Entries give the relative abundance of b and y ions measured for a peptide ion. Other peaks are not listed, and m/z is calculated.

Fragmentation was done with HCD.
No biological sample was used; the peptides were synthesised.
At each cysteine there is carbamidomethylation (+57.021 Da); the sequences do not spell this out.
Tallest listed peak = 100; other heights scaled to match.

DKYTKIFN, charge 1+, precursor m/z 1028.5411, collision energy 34
  133.0608 <4.1> "y1"
  244.1292 <60.3> "b2"
  280.1292 <20.5> "y2"
  393.2133 <49.3> "y3"
  407.1925 <84.9> "b3"
  508.2402 <78.1> "b4"
  521.3082 <50.7> "y4"
  622.3559 <26.0> "y5"
  636.3351 <69.9> "b5"
  749.4192 <100.0> "b6"
  785.4192 <11.0> "y6"
  896.4876 <43.8> "b7"
  913.5142 <6.8> "y7"

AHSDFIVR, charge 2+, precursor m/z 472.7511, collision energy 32
  175.1190 <14.0> "y1"
  209.1033 <61.0> "b2"
  274.1874 <3.0> "y2"
  296.1353 <3.0> "b3"
  387.2714 <3.0> "y3"
  411.1623 <2.0> "b4"
  437.2325 <30.0> "y7(2+)"
  534.3398 <30.0> "y4"
  558.2307 <1.0> "b5"
  649.3668 <17.0> "y5"
  671.3148 <2.0> "b6"
  736.3988 <100.0> "y6"
  873.4577 <2.0> "y7"

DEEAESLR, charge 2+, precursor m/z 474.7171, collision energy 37
  175.1190 <40.0> "y1"
  245.0768 <60.0> "b2"
  288.2030 <11.0> "y2"
  374.1194 <8.0> "b3"
  375.2350 <57.0> "y3"
  504.2776 <47.0> "y4"
  575.3148 <100.0> "y5"
  704.3574 <96.0> "y6"

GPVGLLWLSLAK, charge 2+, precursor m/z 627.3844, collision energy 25
  147.1128 <7.0> "y1"
  155.0815 <44.0> "b2"
  218.1499 <10.0> "y2"
  254.1499 <33.0> "b3"
  311.1714 <16.0> "b4"
  331.2340 <8.0> "y3"
  418.2660 <27.0> "y4"
  424.2554 <34.0> "b5"
  531.3501 <18.0> "y5"
  537.3395 <33.0> "b6"
  550.3474 <3.0> "y10(2+)"
  598.8737 <14.0> "y11(2+)"
  717.4294 <67.0> "y6"
  723.4188 <10.0> "b7"
  830.5134 <77.0> "y7"
  836.5029 <10.0> "b8"
  923.5349 <4.0> "b9"
  943.5975 <23.0> "y8"
  1000.6190 <100.0> "y9"
  1036.6190 <2.0> "b10"
  1099.6874 <25.0> "y10"
  1107.6561 <3.0> "b11"

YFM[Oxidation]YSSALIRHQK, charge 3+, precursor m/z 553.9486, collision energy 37
  147.1128 <80.0> "y1"
  275.1714 <17.0> "y2"
  311.1390 <28.0> "b2"
  412.2303 <31.0> "y3"
  433.2720 <11.0> "y7(2+)"
  458.1744 <20.0> "b3"
  476.7880 <21.0> "y8(2+)"
  520.3040 <65.0> "y9(2+)"
  568.3314 <59.0> "y4"
  601.8356 <77.0> "y10(2+)"
  675.3533 <31.0> "y11(2+)"
  681.4155 <77.0> "y5"
  794.4995 <44.0> "y6"
  865.5366 <38.0> "y7"
  952.5687 <68.0> "y8"
  1039.6007 <100.0> "y9"
  1202.6641 <51.0> "y10"

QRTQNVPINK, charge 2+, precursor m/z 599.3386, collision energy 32
  147.1128 <19.0> "y1"
  261.1557 <67.0> "y2"
  285.1670 <3.0> "b2"
  314.6617 <9.0> "b5(2+)"
  364.1959 <25.0> "b6(2+)"
  374.2398 <4.0> "y3"
  386.2146 <2.0> "b3"
  412.7223 <16.0> "b7(2+)"
  469.2643 <2.0> "b8(2+)"
  471.2926 <67.0> "y4"
  514.2732 <4.0> "b4"
  570.3610 <3.0> "y5"
  628.3162 <22.0> "b5"
  684.4039 <1.0> "y6"
  727.3846 <100.0> "b6"
  824.4373 <2.0> "b7"
  913.5101 <2.0> "y8"
  937.5214 <50.0> "b8"
  1051.5643 <19.0> "b9"

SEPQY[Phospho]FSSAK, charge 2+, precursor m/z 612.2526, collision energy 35
  147.1128 <20.0> "y1"
  217.0819 <14.0> "b2"
  218.1499 <11.0> "y2"
  305.1819 <9.0> "y3"
  392.2140 <10.0> "y4"
  455.6890 <1.0> "y7(2+)"
  504.2153 <100.0> "y8(2+)"
  539.2824 <14.0> "y5"
  685.2229 <5.0> "b5"
  782.3121 <35.0> "y6"
  910.3706 <17.0> "y7"
  1007.4234 <28.0> "y8"

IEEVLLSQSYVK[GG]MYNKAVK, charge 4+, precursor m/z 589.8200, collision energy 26
  147.1128 <17.0> "y1"
  243.1339 <26.0> "b2"
  246.1812 <4.0> "y2"
  372.1765 <14.0> "b3"
  471.2449 <32.0> "b4"
  548.3026 <16.0> "y8(2+)"
  553.9556 <6.0> "y13(3+)"
  584.3290 <68.0> "b5"
  591.6503 <11.0> "y14(3+)"
  597.8368 <20.0> "y9(2+)"
  629.3450 <8.0> "y15(3+)"
  679.3685 <39.0> "y10(2+)"
  697.4131 <15.0> "b6"
  705.3820 <20.0> "y17(3+)"
  722.8845 <99.0> "y11(2+)"
  748.3962 <43.0> "y18(3+)"
  786.9138 <29.0> "y12(2+)"
  830.4298 <100.0> "y13(2+)"
  886.9718 <34.0> "y14(2+)"
  943.5139 <23.0> "y15(2+)"

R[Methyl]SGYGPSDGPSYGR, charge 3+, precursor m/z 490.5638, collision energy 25
  175.1190 <3.0> "y1"
  232.1404 <5.0> "y2"
  290.1479 <35.0> "y5(2+)"
  315.1775 <4.0> "b3"
  316.6612 <3.0> "b6(2+)"
  318.6586 <13.0> "y6(2+)"
  360.1772 <10.0> "b7(2+)"
  395.2037 <16.0> "y3"
  446.2014 <3.0> "b9(2+)"
  468.2145 <15.0> "y9(2+)"
  478.2408 <30.0> "b4"
  482.2358 <33.0> "y4"
  535.2623 <100.0> "b5"
  579.2885 <56.0> "y5"
  636.3100 <34.0> "y6"
  719.3471 <14.0> "b7"
  751.3369 <23.0> "y7"
  834.3741 <18.0> "b8"
  838.3690 <20.0> "y8"
  891.3955 <22.0> "b9"

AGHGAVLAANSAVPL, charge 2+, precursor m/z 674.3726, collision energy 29
  132.1019 <4.0> "y1"
  229.1547 <100.0> "y2"
  328.2231 <2.0> "y3"
  374.7086 <1.0> "b9(2+)"
  431.7301 <2.0> "b10(2+)"
  475.2462 <7.0> "b11(2+)"
  493.2518 <5.0> "b6"
  510.7647 <1.0> "b12(2+)"
  560.2989 <1.0> "b13(2+)"
  606.3358 <6.0> "b7"
  608.8253 <1.0> "b14(2+)"
  677.3729 <6.0> "b8"
  748.4100 <5.0> "b9"
  862.4530 <3.0> "b10"
  949.4850 <3.0> "b11"
  1020.5221 <9.0> "b12"
  1119.5906 <27.0> "b13"

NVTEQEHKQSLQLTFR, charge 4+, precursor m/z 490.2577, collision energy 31
  175.1190 <15.0> "y1"
  212.1212 <2.0> "y3(2+)"
  214.1186 <20.0> "b2"
  268.6632 <2.0> "y4(2+)"
  315.1663 <2.0> "b3"
  322.1874 <27.0> "y2"
  423.2350 <88.0> "y3"
  505.6073 <2.0> "y12(3+)"
  536.3191 <100.0> "y4"
  548.6215 <7.0> "y13(3+)"
  560.8273 <11.0> "y9(2+)"
  582.3041 <65.0> "y14(3+)"
  615.3269 <2.0> "y15(3+)"
  629.3568 <23.0> "y10(2+)"
  664.3777 <67.0> "y5"
  693.8781 <9.0> "y11(2+)"
  757.9073 <18.0> "y12(2+)"
  777.4617 <11.0> "y6"
  822.4286 <9.0> "y13(2+)"
  864.4938 <19.0> "y7"
  872.9525 <9.0> "y14(2+)"
  992.5524 <16.0> "y8"
  1120.6473 <7.0> "y9"

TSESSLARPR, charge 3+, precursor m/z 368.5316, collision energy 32
  175.1190 <18.0> "y1"
  189.0870 <37.0> "b2"
  250.1586 <5.0> "y4(2+)"
  272.1717 <23.0> "y2"
  306.7007 <7.0> "y5(2+)"
  350.2166 <16.0> "y6(2+)"
  393.7327 <100.0> "y7(2+)"
  428.2728 <3.0> "y3"
  458.2540 <70.0> "y8(2+)"
  499.3099 <8.0> "y4"
  501.7700 <97.0> "y9(2+)"
  612.3940 <5.0> "y5"
  699.4260 <6.0> "y6"
  786.4581 <6.0> "y7"

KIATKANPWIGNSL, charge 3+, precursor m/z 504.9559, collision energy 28
  132.1019 <99.0> "y1"
  219.1339 <91.0> "y2"
  242.1863 <14.0> "b2"
  313.2234 <9.0> "b3"
  333.1768 <2.0> "y3"
  364.2267 <7.0> "b7(2+)"
  412.7531 <4.0> "b8(2+)"
  414.2711 <10.0> "b4"
  503.2824 <3.0> "y5"
  505.7927 <70.0> "b9(2+)"
  542.3661 <4.0> "b5"
  562.3348 <90.0> "b10(2+)"
  590.8455 <65.0> "b11(2+)"
  613.4032 <5.0> "b6"
  647.8669 <100.0> "b12(2+)"
  691.3830 <73.0> "b13(2+)"
  727.4461 <16.0> "b7"
  1010.5782 <10.0> "b9"